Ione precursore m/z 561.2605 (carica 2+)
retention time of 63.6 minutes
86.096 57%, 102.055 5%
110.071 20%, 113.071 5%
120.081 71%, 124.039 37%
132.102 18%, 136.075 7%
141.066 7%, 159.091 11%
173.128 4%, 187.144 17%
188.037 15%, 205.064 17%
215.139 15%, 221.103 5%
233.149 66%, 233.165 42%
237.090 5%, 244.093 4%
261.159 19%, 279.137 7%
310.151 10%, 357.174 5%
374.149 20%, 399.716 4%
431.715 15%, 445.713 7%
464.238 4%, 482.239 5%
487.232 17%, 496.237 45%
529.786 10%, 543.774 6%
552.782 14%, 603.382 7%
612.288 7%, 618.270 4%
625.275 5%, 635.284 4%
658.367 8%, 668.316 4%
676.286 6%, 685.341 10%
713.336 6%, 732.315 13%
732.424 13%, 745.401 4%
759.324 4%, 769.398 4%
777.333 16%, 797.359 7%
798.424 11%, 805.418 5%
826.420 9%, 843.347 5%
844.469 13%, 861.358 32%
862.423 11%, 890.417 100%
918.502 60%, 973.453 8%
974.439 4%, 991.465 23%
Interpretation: FLENMIHM(+15.99)A
Confidence: 99%
Formula: C49H76N12O14S2
Precursor error: +1.7 ppm
Cleavages seen: 7 of 8
From protein: G-protein coupled receptor-associated sorting protein 2 (GPRASP2, Q96D09)
Organism: Homo sapiens
Precursor neutral mass: 1120.506 Da
Interpreted peaks:
86.096  immonium L/I
102.055  immonium E
110.071  immonium H
120.081  immonium F
233.165  a2
237.090  y2
261.159  b2
310.151  y3-CH4SO
357.174  int. LEN
374.149  y3
487.232  y4
618.270  y5
635.284  b5
668.316  y6-CH4SO
732.315  y6
797.359  y7-CH4SO
843.347  y7-H2O
861.358  y7
974.439  y8
Another precursor seems to contribute: GM(+15.99)WERTLTI (2+), giving y1 132.102, b2 205.064, y2 233.149, y5 603.382, b5 676.286, y6 732.424, b6 777.333, b7 890.417, y7 918.502, b8 991.465

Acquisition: The material is from Homo sapiens. Sample conditions: run type: fraction series; strain: SK-N-MC expressing HLA-A*02:01; material: cells; health: Ewing sarcoma; treatment: interferon gamma; dose: 100 IU/mL; time: 24 h; extract: HLA class I peptides (bb7.2 immunoprecipitation); fraction: 6. These are peptides measured without any protease digest. Instrument used: Orbitrap Fusion. Fragmentation used: HCD.